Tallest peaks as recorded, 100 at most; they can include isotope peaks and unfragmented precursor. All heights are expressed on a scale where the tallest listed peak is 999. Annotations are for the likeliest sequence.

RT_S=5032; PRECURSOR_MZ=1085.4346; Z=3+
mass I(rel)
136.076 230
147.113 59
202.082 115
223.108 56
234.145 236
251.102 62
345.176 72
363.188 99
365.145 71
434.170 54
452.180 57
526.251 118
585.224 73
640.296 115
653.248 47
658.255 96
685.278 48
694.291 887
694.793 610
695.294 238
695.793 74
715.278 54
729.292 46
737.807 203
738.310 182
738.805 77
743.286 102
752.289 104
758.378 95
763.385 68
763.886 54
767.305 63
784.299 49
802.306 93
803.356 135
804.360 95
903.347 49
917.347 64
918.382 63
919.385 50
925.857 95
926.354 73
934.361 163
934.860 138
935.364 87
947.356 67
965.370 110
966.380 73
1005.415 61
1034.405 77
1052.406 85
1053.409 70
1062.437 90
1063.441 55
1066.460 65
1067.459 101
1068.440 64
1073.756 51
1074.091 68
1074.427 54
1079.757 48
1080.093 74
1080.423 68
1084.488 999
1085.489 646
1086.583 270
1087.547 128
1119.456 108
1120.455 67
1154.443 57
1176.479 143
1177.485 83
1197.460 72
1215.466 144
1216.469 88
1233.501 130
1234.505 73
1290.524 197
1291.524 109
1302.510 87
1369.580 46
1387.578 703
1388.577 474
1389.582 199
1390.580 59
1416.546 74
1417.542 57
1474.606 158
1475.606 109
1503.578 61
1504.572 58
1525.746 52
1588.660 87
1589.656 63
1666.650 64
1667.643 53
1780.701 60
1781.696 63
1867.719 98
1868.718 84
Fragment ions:
- imm(Y), 136.076
- y1, 147.113
- internal SN, 202.082
- internal SY-28, 223.108
- y2, 234.145
- internal SY, 251.102
- y3-18, 345.176
- y3, 363.188
- internal YSN, 365.145
- internal SYSN, 452.180
- y4, 526.251
- y5, 640.296
- b6, 658.255
- y14-18^2, 685.278
- y14^2, 694.291
- y14^2 iso1, 694.793
- y14^2 iso2, 695.294
- y14^2 iso3, 695.793
- b7, 715.278
- y15-17^2, 729.292
- y15^2, 737.807
- y15^2 iso1, 738.310
- y15^2 iso2, 738.805
- b14-18^2, 743.286
- b14^2, 752.289
- b8-18, 784.299
- b8, 802.306
- y6, 803.356
- y6 iso1, 804.360
- y7, 918.382
- y7 iso1, 919.385
- b17-17^2, 925.857
- b17-17^2 iso1, 926.354
- b17^2, 934.361
- b17^2 iso1, 934.860
- b17^2 iso2, 935.364
- b9-18, 947.356
- b9, 965.370
- b9 iso1, 966.380
- y8, 1005.415
- b10-18, 1034.405
- b10, 1052.406
- b10 iso1, 1053.409
- y9, 1062.437
- y9 iso1, 1063.441
- precursor-17^3, 1079.757
- precursor-17^3 iso1, 1080.093
- precursor-17^3 iso2, 1080.423
- y10, 1119.456
- y10 iso1, 1120.455
- y11, 1176.479
- y11 iso1, 1177.485
- b11-18, 1197.460
- b11, 1215.466
- b11 iso1, 1216.469
- y12, 1233.501
- y12 iso1, 1234.505
- y13, 1290.524
- y13 iso1, 1291.524
- b12, 1302.510
- y14-18, 1369.580
- y14, 1387.578
- y14 iso1, 1388.577
- y14 iso2, 1389.582
- y14 iso3, 1390.580
- b13, 1416.546
- b13 iso1, 1417.542
- y15, 1474.606
- y15 iso1, 1475.606
- b14, 1503.578
- b14 iso1, 1504.572
- y16, 1588.660
- y16 iso1, 1589.656
- b15, 1666.650
- b15 iso1, 1667.643
- b16, 1780.701
- b16 iso1, 1781.696
- b17, 1867.719
- b17 iso1, 1868.718
First choice: GYN(deam)HGQGSYSYSNSYNSPGGGGGSDYNYESK (probable, 90%); else GYNHGQ(deam)GSYSYSNSYNSPGGGGGSDYNYESK (unlikely, 5%)
The site of the modification is ambiguous.
Chemical formula: C138H184N38O55; Cleavages seen: 25 of 30; Source protein: Interleukin enhancer-binding factor 3 (ILF3, Q12906); Organism: Homo sapiens; Stretches of unproven order: G1-Q6

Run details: Organism: Homo sapiens. Sample conditions: material: prostate tissue, FFPE radical prostatectomy; extract: whole cell protein extract, FASP digest; method: super-SILAC spike-in, SAX fractionation, Q Exactive. The sample was digested using trypsin. Peptide fragmentation: HCD.